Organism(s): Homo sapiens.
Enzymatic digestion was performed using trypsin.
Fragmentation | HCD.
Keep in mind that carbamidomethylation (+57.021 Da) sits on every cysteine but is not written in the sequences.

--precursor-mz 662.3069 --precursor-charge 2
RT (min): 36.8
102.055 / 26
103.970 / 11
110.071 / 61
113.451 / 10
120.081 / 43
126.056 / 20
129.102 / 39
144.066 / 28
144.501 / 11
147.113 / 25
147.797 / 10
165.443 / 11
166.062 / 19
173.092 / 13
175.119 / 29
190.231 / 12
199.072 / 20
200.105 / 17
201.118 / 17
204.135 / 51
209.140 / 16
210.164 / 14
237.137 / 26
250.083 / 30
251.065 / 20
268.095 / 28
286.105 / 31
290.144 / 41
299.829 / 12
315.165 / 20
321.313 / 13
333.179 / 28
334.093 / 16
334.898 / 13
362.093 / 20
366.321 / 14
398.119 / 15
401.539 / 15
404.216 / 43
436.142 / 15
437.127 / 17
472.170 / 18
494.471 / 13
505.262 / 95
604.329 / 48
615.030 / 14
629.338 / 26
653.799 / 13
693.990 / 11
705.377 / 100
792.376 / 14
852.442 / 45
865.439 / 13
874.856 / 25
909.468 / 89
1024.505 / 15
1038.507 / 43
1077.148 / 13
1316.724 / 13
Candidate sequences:
  (+42.01)-ENEGFTVTAEGK (firm)
Chemical formula: C56H86N14O23
Monoisotopic mass: 1322.5990 Da
Explained intensity: 55%
Bond coverage: 10 of 11
Source protein: Complement C3 (C3, P01024)
Organism: Homo sapiens
Identified fragments: 147.11 (y1 +K), 204.14 (y2 +G), 333.18 (y3 +E), 404.22 (y4 +A), 505.26 (y5 +T), 604.33 (y6 +V), 705.38 (y7 +T), 852.44 (y8 +F), 909.47 (y9 +G), 1038.51 (y10 +E), 286.11 (b2 +(+42.01)-EN), 472.17 (b4 +EG), 129.10 (y1-H2O), 315.17 (y3-H2O), 268.10 (b2-H2O), 398.12 (b3-NH3), 144.07 (a1), 653.80 (precursor-NH3²⁺), 173.09 (int. TA), 102.06 (imm(E)), 120.08 (imm(F))